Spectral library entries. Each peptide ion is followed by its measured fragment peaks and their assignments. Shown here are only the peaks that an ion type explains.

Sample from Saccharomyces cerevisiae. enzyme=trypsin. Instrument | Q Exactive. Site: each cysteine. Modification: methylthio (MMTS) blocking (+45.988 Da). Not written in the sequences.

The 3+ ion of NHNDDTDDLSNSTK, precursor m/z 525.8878
110.0712	294	immonium H
129.1022	928	y(1)-18
130.0860	260	y(1)-17
147.1125	461	y(1)
201.1241	76	int LS
235.0816	89	b(2)-17
252.1091	288	b(2)
335.1907	116	y(3)
349.1277	66	b(6)(2+)
449.2365	75	y(4)
481.1781	68	b(4)
536.2665	999	y(5)
579.1729	75	b(5)-17
596.2053	275	b(5)
649.3514	297	y(6)
679.2407	93	b(6)-18
764.3693	123	y(7)
862.3873	80	y(8)-17
927.3061	238	b(8)
Certainty: high

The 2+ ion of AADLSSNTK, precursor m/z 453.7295
84.0814	414	immonium K-17
86.0969	746	immonium L/I
115.0870	999	a(2)
129.1025	203	y(1)-18
143.0820	774	b(2)
147.1123	129	y(1)
201.1240	146	int LS
258.1083	534	b(3)
449.2344	154	y(4)
536.2663	697	y(5)
649.3561	144	y(6)
764.3733	591	y(7)
Certainty: high

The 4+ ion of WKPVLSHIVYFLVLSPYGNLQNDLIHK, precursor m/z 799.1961
228.1340	73	int NL
261.1603	127	int FL
266.1605	162	y(2)-18
284.1720	241	y(2)
298.1539	999	b(2)-17
310.2116	142	int PVL
315.1792	300	b(2)
424.7401	130	b(7)(2+)
432.1888	115	int PYGN
530.8168	72	b(9)(2+)
612.3484	117	b(10)(2+)
647.3868	154	int PVLSHI
685.8857	245	b(11)(2+)
697.8589	136	y(12)-17(2+)
706.3699	409	y(12)(2+)
739.4059	190	y(6)
742.4282	346	b(12)(2+)
749.8860	206	y(13)(2+)
791.9585	141	b(13)(2+)
850.4413	159	y(7)-17
867.4597	260	y(7)
980.5594	140	y(8)
1094.5918	68	y(9)
1134.5968	71	y(10)-17
1151.6205	381	y(10)
1370.7687	72	b(11)
1371.7711	72	b(11)+i
1411.7328	639	y(12)
1498.7572	341	y(13)
1611.8354	130	y(14)
Certainty: high

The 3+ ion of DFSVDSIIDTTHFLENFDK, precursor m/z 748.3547
235.1070	999	a(2)
244.1290	73	y(2)-18
262.1393	88	y(2)
263.1022	236	b(2)
298.1405	118	int DSI-18
302.1332	97	int SVD
316.1496	102	int DSI
332.1230	271	b(3)-18
350.1352	114	b(3)
389.1661	35	int SVDS
523.2500	125	y(4)
652.2935	82	y(5)
740.3571	96	y(12)(2+)
765.3783	70	y(6)
840.4255	32	y(14)(2+)
897.9297	98	y(15)(2+)
912.4404	131	y(7)
990.9907	85	y(17)(2+)
1049.4974	140	y(8)
1150.5505	91	y(9)
1251.5984	81	y(10)
1366.6212	180	y(11)
1479.6993	144	y(12)
Certainty: high

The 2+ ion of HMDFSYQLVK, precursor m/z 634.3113
101.0709	103	immonium Q
110.0712	999	immonium H
120.0805	180	immonium F
129.1018	381	y(1)-18
130.0857	194	y(1)-17
136.0753	322	immonium Y
147.1122	397	y(1)
241.1101	121	a(2)
246.1799	141	y(2)
263.1008	29	int DF
269.1057	372	b(2)
292.1263	50	int YQ
359.2643	51	y(3)
366.1229	33	b(3)-18
379.1623	30	int SYQ
382.1467	49	b(6)-18(2+)
384.1312	50	b(3)
487.3205	29	y(4)
531.2030	31	b(4)
600.2196	86	b(5)-18
618.2324	151	b(5)
650.3879	33	y(5)
763.2802	33	b(6)-18
781.2895	114	b(6)
909.3496	377	b(7)
999.5036	195	y(8)
1022.4241	110	b(8)
1130.5587	160	y(9)
Certainty: high